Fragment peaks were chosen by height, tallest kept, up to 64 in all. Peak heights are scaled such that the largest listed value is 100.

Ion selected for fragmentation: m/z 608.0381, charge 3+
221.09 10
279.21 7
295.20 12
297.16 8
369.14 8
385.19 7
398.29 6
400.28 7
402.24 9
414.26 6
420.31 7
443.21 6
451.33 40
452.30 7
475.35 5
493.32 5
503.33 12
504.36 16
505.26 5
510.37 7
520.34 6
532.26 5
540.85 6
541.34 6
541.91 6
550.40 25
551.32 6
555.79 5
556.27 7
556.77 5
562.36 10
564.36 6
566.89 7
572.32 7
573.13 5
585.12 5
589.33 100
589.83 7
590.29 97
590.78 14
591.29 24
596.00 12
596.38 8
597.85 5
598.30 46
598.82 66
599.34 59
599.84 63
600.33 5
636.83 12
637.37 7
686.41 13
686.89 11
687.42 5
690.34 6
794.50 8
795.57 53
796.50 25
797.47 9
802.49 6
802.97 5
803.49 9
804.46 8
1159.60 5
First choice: LTSFIGAIAIGDLVK(+304.21)
Estimated probability: 85%
PTMs: an iTRAQ 8-plex tag on K15
Precursor mass error: +0.3 ppm
Intensity explained: 21%
Bonds covered: 6 of 14
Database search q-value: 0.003
From protein: T-complex protein 1 subunit beta (CCT2, P78371)
Position in protein: 26-40
Peak annotations: b8++ at 402.24, y1 at 451.33, y1 isotope at 452.30, y7++ at 510.37, y2 at 550.40, y2 isotope at 551.32, b5 at 562.36, y8++ at 566.89, b13++ at 636.83, b14++ at 686.41, b7 at 690.34, y13-H2O++ at 795.57, b8 at 803.49, b12 at 1159.60

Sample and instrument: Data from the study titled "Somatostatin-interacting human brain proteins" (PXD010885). The sample was sourced from Homo sapiens. Sample details: material: brain frontal lobe extract; clinical group: non-dementia postmortem; extract: streptavidin affinity capture eluate with biotinylated somatostatin peptide baits; mixed baits: SST28, SST14, SST14Δ7–10 control. Protein cleavage by trypsin. The measurements used Orbitrap Fusion ETD as the mass spectrometer and CID for fragmentation. Fragment tolerance: 0.5 m/z.